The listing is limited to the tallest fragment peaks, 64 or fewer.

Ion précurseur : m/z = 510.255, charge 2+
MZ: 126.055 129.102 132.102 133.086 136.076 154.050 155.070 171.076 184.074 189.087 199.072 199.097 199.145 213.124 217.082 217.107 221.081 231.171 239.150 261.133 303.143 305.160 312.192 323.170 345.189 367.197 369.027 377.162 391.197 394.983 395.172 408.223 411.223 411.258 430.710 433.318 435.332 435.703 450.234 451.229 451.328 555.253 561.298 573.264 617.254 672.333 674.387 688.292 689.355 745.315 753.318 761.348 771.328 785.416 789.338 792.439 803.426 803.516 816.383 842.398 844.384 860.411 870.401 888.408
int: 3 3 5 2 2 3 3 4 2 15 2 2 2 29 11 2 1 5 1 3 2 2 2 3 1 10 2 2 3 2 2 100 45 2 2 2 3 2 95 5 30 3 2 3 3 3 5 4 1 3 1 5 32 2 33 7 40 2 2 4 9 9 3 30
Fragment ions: 132.102 = y1, 189.087 = a2, 199.072 = b2-H2O, 217.082 = b2, 231.171 = y2, 395.172 = b7++, 435.703 = b8-H2O++, 617.254 = b5, 674.387 = y6, 688.292 = b6, 761.348 = a7, 771.328 = b7-H2O, 785.416 = y7-H2O, 789.338 = b7, 803.426 = y7, 860.411 = a8, 870.401 = b8-H2O, 888.408 = b8
Call: SEEDRATVL, probability 99%
Modifications: none
Formula: C41H70N12O18
Calculated mass: 1018.4931 Da
Matched intensity: 33%
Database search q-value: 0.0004
Species: Homo sapiens
Precursor neutral mass: 1018.495 Da

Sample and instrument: Sample: Homo sapiens. Sample details: material: primary tumor tissue (colon); clinical group: colorectal adenocarcinoma; extract: HLA class I peptides (W6/32 immunoprecipitation). Peptides analyzed as is, no protease digest. Acquired on Orbitrap Ascend.